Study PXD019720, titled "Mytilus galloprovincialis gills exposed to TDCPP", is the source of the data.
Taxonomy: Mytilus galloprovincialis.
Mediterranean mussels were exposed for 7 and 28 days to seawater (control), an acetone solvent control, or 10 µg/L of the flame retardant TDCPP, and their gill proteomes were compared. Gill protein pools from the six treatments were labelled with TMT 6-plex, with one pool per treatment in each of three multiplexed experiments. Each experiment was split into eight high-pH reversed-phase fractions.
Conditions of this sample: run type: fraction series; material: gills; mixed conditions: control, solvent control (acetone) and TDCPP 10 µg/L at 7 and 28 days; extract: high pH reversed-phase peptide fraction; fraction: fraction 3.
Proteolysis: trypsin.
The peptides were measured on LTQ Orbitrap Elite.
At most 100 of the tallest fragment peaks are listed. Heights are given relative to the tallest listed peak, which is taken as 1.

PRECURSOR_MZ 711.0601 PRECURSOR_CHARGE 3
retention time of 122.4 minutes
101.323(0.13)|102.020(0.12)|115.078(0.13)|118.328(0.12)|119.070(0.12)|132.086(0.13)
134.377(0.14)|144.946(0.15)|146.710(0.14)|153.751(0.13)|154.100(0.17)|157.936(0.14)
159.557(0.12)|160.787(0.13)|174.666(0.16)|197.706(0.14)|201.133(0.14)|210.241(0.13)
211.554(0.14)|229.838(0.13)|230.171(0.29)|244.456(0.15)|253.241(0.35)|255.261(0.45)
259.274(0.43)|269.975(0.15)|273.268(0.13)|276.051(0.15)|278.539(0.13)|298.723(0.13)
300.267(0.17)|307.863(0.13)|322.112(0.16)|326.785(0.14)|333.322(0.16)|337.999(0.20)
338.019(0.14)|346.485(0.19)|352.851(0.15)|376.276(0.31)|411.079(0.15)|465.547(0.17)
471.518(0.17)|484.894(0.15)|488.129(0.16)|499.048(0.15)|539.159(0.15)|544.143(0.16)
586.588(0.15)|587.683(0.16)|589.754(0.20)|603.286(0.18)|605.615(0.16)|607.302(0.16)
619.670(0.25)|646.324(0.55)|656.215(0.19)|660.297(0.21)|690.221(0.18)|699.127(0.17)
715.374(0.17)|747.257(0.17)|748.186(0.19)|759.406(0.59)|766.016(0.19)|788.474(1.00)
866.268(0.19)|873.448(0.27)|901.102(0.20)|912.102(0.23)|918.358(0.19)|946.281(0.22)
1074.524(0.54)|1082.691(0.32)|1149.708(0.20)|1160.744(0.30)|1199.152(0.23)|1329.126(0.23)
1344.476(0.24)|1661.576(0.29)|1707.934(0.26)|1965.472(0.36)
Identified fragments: 376.276 = y1, 788.474 = y5, 646.324 = b4, 759.406 = b5, 873.448 = b6, 1074.524 = b8, 230.171 = intact tag
Proposed sequence: [TMT6plex]-SEEAINNSIGVPESVK[TMT6plex] - 0.90
Elemental formula: C86[13C]8H157N21[15N]2O32; Calculated mass: 2130.1574 Da; Error: +0.5 ppm; Bond coverage: 6 of 15; From protein: Outer dynein arm-docking complex subunit 4 (MGAL_10B020476, A0A8B6DRX3); Organism: Mytilus galloprovincialis; Measured neutral mass: 2130.158 Da; Order not fixed by the main ion series: S1-A4, N7-S8, I9-V11, P12-V15